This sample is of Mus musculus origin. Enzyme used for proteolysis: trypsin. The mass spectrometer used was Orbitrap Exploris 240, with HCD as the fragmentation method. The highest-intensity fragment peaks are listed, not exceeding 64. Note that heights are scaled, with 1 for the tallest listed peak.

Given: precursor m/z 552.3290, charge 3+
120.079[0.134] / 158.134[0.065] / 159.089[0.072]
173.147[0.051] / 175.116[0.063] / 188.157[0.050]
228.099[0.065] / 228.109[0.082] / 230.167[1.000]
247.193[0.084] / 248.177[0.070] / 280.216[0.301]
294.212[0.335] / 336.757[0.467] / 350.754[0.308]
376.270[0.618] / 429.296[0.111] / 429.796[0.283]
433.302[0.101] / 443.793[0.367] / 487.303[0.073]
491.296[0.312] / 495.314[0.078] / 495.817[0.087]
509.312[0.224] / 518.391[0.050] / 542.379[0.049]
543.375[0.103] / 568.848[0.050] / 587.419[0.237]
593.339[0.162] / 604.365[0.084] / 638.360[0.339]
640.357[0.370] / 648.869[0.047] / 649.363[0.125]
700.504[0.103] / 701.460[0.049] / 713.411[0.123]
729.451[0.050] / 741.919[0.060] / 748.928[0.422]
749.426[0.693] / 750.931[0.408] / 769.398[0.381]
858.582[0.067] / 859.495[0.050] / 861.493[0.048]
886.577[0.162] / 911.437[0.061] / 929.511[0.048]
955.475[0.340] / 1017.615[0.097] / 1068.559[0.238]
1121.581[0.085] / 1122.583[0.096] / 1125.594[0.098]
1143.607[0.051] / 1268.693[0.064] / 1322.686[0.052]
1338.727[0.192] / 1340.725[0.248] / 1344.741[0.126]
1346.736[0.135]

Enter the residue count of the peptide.
Length: 7 residues.

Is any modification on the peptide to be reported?
Yes, the peptide has a TMT 6/10/11-plex tag on the N-terminus, a TMT 6/10/11-plex tag on K1 and a TMT 6/10/11-plex tag on K7.

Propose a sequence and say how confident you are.
1) (+229.16)-K(+229.16)IWMFDK(+229.16), probability 0.99

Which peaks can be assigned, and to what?
whole tag = 230.167 | y1 = 376.270 | y4 = 769.398 | b6++ = 640.357 | b3++ = 443.793 | y5 = 955.475 | y3 = 638.360 | b1++ = 294.212 | y2 = 491.296 | b2++ = 350.754 | y6 = 1068.559 | b1 = 587.419 | b4++ = 509.312 | b3 = 886.577 | imm F = 120.079 | b2 = 700.504 | b4 = 1017.615 | imm W = 159.089 | a3 = 858.582

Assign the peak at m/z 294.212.
m/z 294.212 is b1++: the first residue (K), charge 2+.